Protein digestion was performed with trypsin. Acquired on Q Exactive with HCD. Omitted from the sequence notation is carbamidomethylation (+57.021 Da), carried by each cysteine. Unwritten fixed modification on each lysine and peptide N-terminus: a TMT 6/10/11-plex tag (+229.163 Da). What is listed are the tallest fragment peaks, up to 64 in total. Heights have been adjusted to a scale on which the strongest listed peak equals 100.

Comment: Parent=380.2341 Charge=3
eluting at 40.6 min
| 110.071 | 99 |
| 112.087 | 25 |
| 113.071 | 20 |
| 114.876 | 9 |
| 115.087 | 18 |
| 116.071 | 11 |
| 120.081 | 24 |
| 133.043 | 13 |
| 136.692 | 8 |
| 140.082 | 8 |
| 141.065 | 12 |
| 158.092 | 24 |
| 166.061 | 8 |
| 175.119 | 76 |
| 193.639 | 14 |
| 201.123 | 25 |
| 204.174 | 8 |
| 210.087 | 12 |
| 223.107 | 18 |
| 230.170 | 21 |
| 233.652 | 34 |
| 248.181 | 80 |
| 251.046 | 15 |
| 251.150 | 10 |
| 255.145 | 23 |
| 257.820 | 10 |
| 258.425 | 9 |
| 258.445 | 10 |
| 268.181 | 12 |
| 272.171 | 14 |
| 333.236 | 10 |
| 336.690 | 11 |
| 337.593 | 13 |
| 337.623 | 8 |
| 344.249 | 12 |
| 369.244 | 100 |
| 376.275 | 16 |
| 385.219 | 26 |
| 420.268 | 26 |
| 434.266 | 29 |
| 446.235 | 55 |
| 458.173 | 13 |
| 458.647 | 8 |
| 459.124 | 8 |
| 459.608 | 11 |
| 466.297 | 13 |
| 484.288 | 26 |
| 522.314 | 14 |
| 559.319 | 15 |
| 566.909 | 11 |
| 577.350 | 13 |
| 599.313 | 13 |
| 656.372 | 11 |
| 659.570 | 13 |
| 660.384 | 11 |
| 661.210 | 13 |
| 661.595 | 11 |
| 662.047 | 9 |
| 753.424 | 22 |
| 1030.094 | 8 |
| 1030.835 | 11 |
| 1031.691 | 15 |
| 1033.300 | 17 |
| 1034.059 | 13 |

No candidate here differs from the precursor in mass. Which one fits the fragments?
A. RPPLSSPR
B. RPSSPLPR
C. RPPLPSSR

It's A: RPPLSSPR.

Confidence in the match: high, 99%
Assignments:
ion	m/z
y1 +R	175.12
y2 +P	272.17
y4 +SS	446.24
y5 +L	559.32
y6 +P	656.37
y7 +P	753.42
b1++ +R	193.64
b6++	434.27
y1-NH3	158.09
y2-NH3	255.15
b2-NH3	466.30
b2-NH3++	233.65
immonium R-NH3	112.09
tag ion	230.17